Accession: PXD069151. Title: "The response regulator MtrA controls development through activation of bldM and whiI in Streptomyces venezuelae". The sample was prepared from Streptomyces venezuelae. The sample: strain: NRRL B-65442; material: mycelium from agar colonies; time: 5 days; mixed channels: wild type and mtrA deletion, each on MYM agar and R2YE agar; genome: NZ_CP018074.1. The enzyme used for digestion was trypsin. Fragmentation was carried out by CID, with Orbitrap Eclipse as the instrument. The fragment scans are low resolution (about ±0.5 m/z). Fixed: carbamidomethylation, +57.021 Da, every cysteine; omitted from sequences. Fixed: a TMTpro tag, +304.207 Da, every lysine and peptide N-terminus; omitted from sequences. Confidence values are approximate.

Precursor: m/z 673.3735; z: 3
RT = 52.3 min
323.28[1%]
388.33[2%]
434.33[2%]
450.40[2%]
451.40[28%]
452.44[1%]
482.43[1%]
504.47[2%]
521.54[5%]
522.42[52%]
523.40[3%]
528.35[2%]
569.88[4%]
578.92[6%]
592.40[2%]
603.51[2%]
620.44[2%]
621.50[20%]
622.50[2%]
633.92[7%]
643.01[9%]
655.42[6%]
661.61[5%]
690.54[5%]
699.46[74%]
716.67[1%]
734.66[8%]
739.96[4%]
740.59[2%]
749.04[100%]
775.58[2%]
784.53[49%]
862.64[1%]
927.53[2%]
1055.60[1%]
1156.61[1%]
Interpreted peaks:
451.40 y1 +K
522.42 y2 +A
621.50 y3 +V
734.66 y4 +L
862.64 y5 +Q
521.54 b2 +ES
592.40 b3 +A
927.53 b6 +STM[Oxidation]
1055.60 b7 +Q
528.35 b7++
1156.61 b8 +T
578.92 b8++
643.01 b9++ +Q
699.46 b10++ +L
749.04 b11++ +V
784.53 b12++ +A
504.47 y2-H2O
603.51 y3-H2O
569.88 b8-H2O++
633.92 b9-H2O++
690.54 b10-H2O++
739.96 b11-H2O++
775.58 b12-H2O++
452.44 y1 isotope
523.40 y2 isotope
622.50 y3 isotope
ID: ESASTM[Oxidation]QTQLVAK, very strong, 99%
Calculated monoisotopic mass: 2017.1011 Da
Mass error: -1.2 ppm
Matched intensity: 94%
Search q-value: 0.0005
Protein match: Tellurite resistance TerB (DEJ51_00630, A0A5P2DCR6)
Taxon: Streptomyces venezuelae